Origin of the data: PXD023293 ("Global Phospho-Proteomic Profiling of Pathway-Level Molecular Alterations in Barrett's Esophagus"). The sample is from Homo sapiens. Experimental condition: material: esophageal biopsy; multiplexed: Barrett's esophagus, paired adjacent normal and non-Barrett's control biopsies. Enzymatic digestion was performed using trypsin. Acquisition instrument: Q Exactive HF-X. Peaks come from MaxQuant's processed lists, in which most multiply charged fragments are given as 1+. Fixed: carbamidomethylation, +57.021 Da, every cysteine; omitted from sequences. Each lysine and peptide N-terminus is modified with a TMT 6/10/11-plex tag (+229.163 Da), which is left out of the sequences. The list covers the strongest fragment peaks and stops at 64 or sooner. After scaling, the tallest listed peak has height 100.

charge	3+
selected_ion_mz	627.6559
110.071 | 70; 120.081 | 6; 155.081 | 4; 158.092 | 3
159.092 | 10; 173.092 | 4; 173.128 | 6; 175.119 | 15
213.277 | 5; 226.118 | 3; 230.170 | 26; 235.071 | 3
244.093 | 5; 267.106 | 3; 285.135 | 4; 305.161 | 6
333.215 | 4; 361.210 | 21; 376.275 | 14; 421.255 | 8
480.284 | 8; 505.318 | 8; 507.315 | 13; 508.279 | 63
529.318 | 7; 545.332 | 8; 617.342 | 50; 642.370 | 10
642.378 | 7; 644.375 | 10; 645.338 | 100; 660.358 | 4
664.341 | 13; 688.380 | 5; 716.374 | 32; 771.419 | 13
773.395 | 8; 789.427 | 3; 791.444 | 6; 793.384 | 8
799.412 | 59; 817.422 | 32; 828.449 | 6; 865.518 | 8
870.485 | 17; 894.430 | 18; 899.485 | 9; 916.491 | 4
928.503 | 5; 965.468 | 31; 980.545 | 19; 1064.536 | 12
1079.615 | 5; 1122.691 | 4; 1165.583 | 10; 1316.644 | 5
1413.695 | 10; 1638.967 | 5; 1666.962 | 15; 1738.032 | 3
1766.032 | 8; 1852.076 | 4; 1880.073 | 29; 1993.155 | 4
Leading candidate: MFHATVATENEVFR
Match probability: 0.99
Precursor mass error: +0.3 ppm; Matched intensity: 68%; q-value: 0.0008; Source protein: Gamma-interferon-inducible protein 16 (IFI16, Q16666); Residues: 599-612; Order taken from the database: N10-E11, V12-F13
Fragment annotation: 175.119: y1+; 421.255: y3+; 664.341: y5+; 793.384: y6+; 894.430: y7+; 965.468: y8+; 1064.536: y9+; 1165.583: y10+; 361.210: b1+; 508.279: b2+; 645.338: b3+; 716.374: b4+; 817.422: b5+; 916.491: b6+; 158.092: y1-NH3+; 305.161: y2-NH3+; 799.412: b5-H2O+; 333.215: a1+; 480.284: a2+; 617.342: a3+; 688.380: a4+; 789.427: a5+; 155.081: AT-H2O internal; 173.092: AT internal; 244.093: EN internal; 285.135: FH internal; 110.071: imm. H; 120.081: imm. F; 230.170: whole tag